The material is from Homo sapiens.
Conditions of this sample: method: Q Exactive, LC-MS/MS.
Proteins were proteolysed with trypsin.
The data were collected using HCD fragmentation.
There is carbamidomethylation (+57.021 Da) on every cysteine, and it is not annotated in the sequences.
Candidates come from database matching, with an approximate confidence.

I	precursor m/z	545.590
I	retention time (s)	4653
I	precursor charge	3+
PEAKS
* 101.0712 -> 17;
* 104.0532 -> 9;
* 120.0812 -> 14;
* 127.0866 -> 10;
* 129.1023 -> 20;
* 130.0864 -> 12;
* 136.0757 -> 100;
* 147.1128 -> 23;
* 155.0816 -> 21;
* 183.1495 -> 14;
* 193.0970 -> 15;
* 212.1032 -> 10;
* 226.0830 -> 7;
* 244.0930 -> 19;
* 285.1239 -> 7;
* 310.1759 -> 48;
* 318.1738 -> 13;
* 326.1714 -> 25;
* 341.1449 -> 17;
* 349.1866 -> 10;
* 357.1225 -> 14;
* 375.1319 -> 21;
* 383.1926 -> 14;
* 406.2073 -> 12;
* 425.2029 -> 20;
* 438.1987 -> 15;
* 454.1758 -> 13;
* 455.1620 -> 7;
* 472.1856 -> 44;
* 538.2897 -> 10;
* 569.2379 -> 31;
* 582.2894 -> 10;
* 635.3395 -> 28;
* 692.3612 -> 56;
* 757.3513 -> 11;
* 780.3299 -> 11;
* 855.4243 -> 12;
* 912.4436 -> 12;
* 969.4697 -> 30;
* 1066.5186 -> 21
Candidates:
- QDMPPPGGYGPIDYK: 99%
Protein: NADH dehydrogenase [ubiquinone] 1 alpha subcomplex subunit 13 (NDUFA13, Q9P0J0); Protein positions: 8-22; Neutral mass: 1633.748 Da; Residues the ladder does not order: Q1-D2
Peaks accounted for: a1 101.0712, M immonium 104.0532, internal-PG-CO 127.0866, y1-H2O 129.1023, y1-NH3 130.0864, Y immonium 136.0757, y1 147.1128, internal-PG 155.0816, internal-PGG 212.1032, b2-H2O 226.0830, b2 244.0930, y2 310.1759, y5++ 318.1738, internal-PID 326.1714, internal-PPPG 349.1866, b3-H2O 357.1225, b3 375.1319, internal-GPID 383.1926, internal-PPPGG 406.2073, y3 425.2029, b4-H2O 454.1758, b4-NH3 455.1620, b4 472.1856, y4 538.2897, b5 569.2379, y11++ 582.2894, y5 635.3395, y6 692.3612, b8 780.3299, y7 855.4243, y8 912.4436, y9 969.4697, y10 1066.5186